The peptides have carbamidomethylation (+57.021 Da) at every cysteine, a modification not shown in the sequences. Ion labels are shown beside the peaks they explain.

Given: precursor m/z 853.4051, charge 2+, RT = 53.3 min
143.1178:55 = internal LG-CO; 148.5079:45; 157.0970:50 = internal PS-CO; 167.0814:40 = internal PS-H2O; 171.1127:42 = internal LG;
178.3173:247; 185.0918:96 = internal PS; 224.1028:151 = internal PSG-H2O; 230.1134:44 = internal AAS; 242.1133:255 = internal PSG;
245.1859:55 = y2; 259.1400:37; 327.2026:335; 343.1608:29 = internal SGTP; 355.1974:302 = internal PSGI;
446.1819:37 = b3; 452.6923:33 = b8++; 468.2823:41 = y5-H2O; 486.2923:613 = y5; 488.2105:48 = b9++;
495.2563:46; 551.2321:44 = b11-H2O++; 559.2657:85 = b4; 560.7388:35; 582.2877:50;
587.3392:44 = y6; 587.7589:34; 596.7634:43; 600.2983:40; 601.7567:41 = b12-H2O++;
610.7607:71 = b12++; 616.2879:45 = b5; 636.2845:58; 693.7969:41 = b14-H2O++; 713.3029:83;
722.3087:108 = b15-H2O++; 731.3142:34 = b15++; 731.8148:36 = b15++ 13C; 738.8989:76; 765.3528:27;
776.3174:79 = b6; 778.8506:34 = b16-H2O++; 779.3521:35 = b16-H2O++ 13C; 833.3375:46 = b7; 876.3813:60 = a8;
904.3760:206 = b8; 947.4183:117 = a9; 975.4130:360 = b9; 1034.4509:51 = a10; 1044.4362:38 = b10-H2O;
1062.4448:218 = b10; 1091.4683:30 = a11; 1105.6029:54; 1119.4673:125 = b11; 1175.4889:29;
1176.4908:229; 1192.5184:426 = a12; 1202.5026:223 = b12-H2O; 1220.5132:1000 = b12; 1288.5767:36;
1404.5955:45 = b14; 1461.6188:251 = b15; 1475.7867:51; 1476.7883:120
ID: CRELGCGAASGTPSGIL
Confidence: 99%
Mods: only the fixed ones; Mass error: +1.9 ppm; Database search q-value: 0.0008; Protein: CD5 antigen-like (CD5L, O43866); Location: 62-78; Precursor neutral mass: 1704.796 Da; Order taken from the database: C1-E3, P13-S14

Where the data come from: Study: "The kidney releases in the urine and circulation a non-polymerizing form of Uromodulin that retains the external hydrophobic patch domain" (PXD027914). organism=Homo sapiens. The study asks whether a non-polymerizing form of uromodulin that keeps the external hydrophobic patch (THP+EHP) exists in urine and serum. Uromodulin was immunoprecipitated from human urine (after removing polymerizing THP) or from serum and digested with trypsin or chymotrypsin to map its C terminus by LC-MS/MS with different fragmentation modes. The sample: method: Orbitrap Fusion Lumos, chymotrypsin digest, EThcD. Protein cleavage by chymotrypsin. These are HCD spectra.